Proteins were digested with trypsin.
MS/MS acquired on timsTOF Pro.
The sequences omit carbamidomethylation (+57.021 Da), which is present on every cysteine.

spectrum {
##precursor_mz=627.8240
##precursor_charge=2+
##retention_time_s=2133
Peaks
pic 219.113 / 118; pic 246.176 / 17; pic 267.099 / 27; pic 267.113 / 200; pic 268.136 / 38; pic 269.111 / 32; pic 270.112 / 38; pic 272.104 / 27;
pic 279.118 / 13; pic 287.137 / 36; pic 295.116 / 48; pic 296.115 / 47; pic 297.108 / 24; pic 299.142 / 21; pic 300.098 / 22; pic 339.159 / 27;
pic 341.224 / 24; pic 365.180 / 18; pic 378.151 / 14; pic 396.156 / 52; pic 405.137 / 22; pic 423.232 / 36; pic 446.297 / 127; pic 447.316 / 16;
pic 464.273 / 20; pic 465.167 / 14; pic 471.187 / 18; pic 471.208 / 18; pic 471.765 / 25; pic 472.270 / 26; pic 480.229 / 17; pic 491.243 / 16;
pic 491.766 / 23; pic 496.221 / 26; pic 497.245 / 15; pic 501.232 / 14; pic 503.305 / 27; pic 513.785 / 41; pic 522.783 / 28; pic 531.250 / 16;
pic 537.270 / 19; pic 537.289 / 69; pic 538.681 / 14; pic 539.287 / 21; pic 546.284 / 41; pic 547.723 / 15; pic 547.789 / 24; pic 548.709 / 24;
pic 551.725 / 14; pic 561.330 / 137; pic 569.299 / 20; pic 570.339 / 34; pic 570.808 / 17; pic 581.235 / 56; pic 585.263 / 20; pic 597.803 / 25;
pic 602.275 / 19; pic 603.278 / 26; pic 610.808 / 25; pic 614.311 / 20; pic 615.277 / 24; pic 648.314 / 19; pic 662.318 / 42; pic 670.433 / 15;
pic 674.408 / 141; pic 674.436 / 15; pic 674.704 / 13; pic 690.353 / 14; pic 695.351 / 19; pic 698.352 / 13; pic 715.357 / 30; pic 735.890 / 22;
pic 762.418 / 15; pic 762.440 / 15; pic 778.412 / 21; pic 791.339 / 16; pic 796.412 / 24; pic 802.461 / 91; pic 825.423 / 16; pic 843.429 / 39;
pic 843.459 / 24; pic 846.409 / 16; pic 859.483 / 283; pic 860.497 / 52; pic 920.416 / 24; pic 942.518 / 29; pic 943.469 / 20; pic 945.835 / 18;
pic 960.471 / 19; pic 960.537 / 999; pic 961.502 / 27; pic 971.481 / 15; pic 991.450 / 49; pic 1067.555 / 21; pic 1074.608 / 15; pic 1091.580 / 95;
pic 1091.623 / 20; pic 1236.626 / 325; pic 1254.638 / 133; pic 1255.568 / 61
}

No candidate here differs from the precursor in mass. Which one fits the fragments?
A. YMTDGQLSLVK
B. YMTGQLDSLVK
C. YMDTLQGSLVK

YMTGQLDSLVK, labeled B.

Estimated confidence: 0.99
Interpreted peaks: 267.113 (a2), 287.137 (internal TGQ), 295.116 (b2), 378.151 (b3-H2O), 396.156 (b3), 446.297 (y4), 471.765 (y9-H2O^2), 472.270 (y9-H2O^2 M+1), 537.289 (y10-H2O^2), 546.284 (y10^2), 561.330 (y5), 581.235 (b5), 674.408 (y6), 791.339 (b7-H2O), 802.461 (y7), 859.483 (y8), 942.518 (y9-H2O), 960.537 (y9), 991.450 (b9-H2O), 1091.580 (y10), 1254.638 (parent)